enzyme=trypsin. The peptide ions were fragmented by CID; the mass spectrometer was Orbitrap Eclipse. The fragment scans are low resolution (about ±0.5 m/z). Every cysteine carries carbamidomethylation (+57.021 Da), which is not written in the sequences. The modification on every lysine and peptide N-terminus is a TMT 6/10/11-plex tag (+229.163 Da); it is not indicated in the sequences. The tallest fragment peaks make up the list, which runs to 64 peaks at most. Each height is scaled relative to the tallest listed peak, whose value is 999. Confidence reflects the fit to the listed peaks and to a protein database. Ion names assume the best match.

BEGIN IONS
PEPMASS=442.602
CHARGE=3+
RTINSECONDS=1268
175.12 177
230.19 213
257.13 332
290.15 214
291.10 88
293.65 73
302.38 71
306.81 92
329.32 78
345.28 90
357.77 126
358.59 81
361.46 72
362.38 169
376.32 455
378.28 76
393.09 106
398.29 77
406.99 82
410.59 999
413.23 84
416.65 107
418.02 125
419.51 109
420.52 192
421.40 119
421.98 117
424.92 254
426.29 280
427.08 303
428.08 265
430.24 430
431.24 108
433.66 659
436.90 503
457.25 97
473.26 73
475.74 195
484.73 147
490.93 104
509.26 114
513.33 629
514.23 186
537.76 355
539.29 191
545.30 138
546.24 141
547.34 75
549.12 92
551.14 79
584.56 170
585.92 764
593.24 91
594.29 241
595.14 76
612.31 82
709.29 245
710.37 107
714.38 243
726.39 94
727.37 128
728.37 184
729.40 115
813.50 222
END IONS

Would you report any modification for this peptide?
The answer is no.

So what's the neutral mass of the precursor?
1324.784 Da, i.e. (m/z − 1.00728) × 3.

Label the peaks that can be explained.
376.32	y1+ +K
513.33	y2+ +H
257.13	y2++
612.31	y3+ +V
306.81	y3++
329.32	b1+ +V
457.25	b2+ +Q
293.65	b3++ +E
714.38	b4+ +Q
357.77	b4++
813.50	b5+ +V
475.74	b6++ +H
398.29	b5-H2O++
436.90	parent-H2O+++
514.23	y2+ iso1

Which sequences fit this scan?
VQEQVHK
Assignment confidence: secure
Also possible: none